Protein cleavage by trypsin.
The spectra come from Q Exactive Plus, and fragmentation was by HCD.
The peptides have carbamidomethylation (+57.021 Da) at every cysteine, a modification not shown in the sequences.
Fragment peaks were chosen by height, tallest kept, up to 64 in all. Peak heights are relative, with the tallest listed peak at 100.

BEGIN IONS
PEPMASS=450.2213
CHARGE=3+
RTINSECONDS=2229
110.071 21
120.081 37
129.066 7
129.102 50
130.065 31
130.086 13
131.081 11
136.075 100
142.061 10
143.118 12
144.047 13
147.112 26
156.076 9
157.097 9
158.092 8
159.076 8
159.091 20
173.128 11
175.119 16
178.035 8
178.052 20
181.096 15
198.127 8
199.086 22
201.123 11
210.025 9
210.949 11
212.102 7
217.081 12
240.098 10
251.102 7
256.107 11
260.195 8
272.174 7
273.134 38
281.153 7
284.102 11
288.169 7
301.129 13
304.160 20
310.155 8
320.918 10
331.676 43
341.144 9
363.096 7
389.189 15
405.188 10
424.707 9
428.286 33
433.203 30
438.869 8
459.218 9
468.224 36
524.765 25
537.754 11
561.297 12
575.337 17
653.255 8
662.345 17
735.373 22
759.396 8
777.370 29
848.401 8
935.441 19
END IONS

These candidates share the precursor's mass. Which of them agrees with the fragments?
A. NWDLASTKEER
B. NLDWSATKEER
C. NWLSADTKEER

Select C (NWLSADTKEER). Matching the b and y ions to the spectrum gives 9 for A, 7 for B and 15 for C.

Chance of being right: 0.99
Annotated peaks:
331.68  y5²⁺
273.13  a2
468.22  y8²⁺
433.20  y3
777.37  y6
524.77  y9²⁺
304.16  y2
159.09  W immonium
935.44  y8
662.35  y5
175.12  y1
389.19  y6²⁺
301.13  b2
561.30  y4
284.10  b2-NH3
459.22  y8-H2O²⁺
424.71  y7²⁺
848.40  y7
158.09  y1-NH3
281.15  y4²⁺